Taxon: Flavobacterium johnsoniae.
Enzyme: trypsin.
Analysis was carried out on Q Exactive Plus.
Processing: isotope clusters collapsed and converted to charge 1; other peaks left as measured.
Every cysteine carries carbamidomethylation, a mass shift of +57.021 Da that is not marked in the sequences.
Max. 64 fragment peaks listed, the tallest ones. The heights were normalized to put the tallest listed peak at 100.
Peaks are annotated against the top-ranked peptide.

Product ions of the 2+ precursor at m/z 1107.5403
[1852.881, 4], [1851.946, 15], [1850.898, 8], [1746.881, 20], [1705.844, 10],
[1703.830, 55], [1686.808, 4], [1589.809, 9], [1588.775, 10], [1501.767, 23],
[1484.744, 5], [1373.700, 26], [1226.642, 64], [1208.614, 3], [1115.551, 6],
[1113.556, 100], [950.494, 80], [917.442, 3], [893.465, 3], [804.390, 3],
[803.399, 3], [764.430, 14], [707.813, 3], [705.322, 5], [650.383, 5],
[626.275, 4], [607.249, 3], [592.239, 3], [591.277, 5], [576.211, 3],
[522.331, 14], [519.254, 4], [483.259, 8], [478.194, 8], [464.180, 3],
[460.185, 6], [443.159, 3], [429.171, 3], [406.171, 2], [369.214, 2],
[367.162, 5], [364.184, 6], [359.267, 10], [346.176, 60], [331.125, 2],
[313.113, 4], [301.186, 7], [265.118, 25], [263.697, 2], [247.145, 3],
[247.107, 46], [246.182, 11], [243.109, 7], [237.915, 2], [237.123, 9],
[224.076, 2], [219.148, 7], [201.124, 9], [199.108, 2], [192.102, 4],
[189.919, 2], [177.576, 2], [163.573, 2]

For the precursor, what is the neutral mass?
From (m/z − 1.00728) × 2 we get 2213.066 Da.

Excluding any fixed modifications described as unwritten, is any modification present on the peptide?
Affirmative: deamidation on N5.

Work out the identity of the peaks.
201.124 (internal TV), 219.148 (internal VF-CO), 237.123 (a2), 243.109 (internal NQ), 246.182 (y2), 247.107 (b2-H2O), 247.145 (internal VF), 265.118 (b2), 313.113 (internal N[+0.9840]SQ-H2O), 331.125 (internal N[+0.9840]SQ), 346.176 (b3-H2O), 359.267 (y3), 364.184 (b3), 406.171 (internal NQY), 429.171 (internal GENQ), 464.180 (internal YGEN), 478.194 (internal FN[+0.9840]SQ), 519.254 (internal NQYL), 522.331 (y4), 626.275 (b5), 650.383 (y5), 764.430 (y6), 893.465 (y7), 917.442 (y15-NH3++), 950.494 (y8), 1113.556 (y9), 1208.614 (y10-H2O), 1226.642 (y10), 1373.700 (y11), 1484.744 (y12-NH3), 1501.767 (y12), 1588.775 (y13), 1686.808 (y14-NH3), 1703.830 (y14), 1850.898 (y15)

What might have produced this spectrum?
YTVFN[+0.9840]SQFLYGENQYLVK (secure)